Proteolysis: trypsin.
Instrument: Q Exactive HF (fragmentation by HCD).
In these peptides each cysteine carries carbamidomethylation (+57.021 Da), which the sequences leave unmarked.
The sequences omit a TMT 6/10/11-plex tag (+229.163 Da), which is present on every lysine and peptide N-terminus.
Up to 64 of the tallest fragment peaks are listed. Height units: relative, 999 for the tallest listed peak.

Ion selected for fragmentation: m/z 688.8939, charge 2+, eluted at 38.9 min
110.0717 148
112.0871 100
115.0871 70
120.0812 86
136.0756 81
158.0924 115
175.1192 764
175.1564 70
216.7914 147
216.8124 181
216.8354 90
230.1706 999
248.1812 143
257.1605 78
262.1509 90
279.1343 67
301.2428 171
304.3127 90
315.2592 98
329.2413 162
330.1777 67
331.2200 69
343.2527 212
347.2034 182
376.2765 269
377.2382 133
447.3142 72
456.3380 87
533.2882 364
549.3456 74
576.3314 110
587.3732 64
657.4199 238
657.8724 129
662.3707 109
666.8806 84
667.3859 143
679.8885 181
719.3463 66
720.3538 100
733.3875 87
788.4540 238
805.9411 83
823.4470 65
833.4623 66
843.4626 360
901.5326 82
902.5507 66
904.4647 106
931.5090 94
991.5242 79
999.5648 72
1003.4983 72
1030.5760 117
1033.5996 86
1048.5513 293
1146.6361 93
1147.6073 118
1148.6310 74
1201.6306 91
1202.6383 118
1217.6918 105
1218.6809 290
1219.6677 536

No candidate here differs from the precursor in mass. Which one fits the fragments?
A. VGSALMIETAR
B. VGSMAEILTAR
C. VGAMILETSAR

Choice A (VGSALMIETAR). Matching the b and y ions to the spectrum gives 10 for A, 6 for B and 4 for C.

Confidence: 99%
Peak annotations:
m/z 230.1706: tag ion
m/z 175.1192: y1
m/z 1048.5513: y10
m/z 788.4540: b6
m/z 657.4199: b5
m/z 347.2034: y3
m/z 679.8885: precursor-H2O++
m/z 301.2428: a1
m/z 329.2413: b1
m/z 1030.5760: b8
m/z 158.0924: y1-NH3
m/z 112.0871: immonium R-NH3
m/z 901.5326: b7
m/z 991.5242: y9
m/z 330.1777: y3-NH3
m/z 833.4623: y7